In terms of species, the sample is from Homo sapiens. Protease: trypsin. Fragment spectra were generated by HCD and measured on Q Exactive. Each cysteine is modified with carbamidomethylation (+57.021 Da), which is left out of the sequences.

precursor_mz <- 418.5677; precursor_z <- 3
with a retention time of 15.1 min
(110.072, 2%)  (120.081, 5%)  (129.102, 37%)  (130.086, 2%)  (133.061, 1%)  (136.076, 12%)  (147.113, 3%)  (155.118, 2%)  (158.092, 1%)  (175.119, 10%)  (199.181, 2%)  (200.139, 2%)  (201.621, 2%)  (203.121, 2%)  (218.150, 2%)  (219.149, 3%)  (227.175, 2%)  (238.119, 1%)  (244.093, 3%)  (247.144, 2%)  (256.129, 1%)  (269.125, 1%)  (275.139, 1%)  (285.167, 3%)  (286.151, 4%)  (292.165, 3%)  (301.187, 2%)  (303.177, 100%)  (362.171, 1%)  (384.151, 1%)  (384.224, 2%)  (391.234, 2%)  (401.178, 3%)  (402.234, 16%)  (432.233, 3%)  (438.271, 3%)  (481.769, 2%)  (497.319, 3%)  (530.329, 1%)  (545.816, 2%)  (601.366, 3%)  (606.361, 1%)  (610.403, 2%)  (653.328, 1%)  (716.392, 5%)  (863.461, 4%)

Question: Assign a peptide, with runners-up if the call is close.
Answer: YKVFDAKPSAK, probability 99%

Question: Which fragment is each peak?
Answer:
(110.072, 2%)[?]  (120.081, 5%)[immonium F]  (129.102, 37%)[y1-H2O]  (130.086, 2%)[y1-NH3]  (133.061, 1%)[?]  (136.076, 12%)[immonium Y]  (147.113, 3%)[y1]  (155.118, 2%)[?]  (158.092, 1%)[?]  (175.119, 10%)[?]  (199.181, 2%)[?]  (200.139, 2%)[y2-H2O]  (201.621, 2%)[y4++]  (203.121, 2%)[?]  (218.150, 2%)[y2]  (219.149, 3%)[?]  (227.175, 2%)[?]  (238.119, 1%)[PSA-H2O internal]  (244.093, 3%)[?]  (247.144, 2%)[?]  (256.129, 1%)[PSA internal]  (269.125, 1%)[?]  (275.139, 1%)[b2-NH3]  (285.167, 3%)[?]  (286.151, 4%)[?]  (292.165, 3%)[b2]  (301.187, 2%)[y6++]  (303.177, 100%)[?]  (362.171, 1%)[VFD internal]  (384.151, 1%)[?]  (384.224, 2%)[y4-H2O]  (391.234, 2%)[b3]  (401.178, 3%)[?]  (402.234, 16%)[y4]  (432.233, 3%)[y8++]  (438.271, 3%)[?]  (481.769, 2%)[y9++]  (497.319, 3%)[?]  (530.329, 1%)[y5]  (545.816, 2%)[y10++]  (601.366, 3%)[y6]  (606.361, 1%)[?]  (610.403, 2%)[?]  (653.328, 1%)[b5]  (716.392, 5%)[y7]  (863.461, 4%)[y8]

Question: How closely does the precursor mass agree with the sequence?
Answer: The calculated value is m/z 418.5678, and the resulting error is -0.2 ppm.

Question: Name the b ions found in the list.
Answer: b2, b3 and b5.

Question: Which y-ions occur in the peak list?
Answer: y1, y2, y4, y5, y6, y7, y8, y9 and y10.